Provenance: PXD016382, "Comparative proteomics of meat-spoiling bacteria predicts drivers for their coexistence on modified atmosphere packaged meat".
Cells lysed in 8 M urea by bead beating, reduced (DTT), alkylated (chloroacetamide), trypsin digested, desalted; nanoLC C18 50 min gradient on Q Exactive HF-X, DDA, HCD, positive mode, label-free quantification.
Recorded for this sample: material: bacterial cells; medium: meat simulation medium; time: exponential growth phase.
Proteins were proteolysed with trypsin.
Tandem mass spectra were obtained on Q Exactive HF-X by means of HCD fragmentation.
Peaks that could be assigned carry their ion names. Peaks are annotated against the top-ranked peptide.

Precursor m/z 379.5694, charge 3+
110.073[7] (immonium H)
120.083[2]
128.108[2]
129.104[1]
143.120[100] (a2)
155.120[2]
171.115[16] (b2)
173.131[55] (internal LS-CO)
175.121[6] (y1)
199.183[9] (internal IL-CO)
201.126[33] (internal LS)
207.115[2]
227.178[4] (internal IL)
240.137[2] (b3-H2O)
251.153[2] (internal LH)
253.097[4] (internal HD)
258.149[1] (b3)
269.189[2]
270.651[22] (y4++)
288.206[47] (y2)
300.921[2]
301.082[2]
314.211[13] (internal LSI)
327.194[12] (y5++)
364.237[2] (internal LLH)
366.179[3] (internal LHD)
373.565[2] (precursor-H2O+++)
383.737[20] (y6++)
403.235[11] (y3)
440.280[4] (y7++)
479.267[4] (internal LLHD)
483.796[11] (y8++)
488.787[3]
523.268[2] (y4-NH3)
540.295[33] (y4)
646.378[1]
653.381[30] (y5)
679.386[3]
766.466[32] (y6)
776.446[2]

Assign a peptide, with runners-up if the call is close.
GLSILLHDLR (confidence 99%)

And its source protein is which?
UDP-N-acetylenolpyruvoylglucosamine reductase (murB, A0ABS7V360, Leuconostoc gelidum), residues 70 to 79 (shared; other genes: 1).

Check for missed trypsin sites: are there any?
None were missed.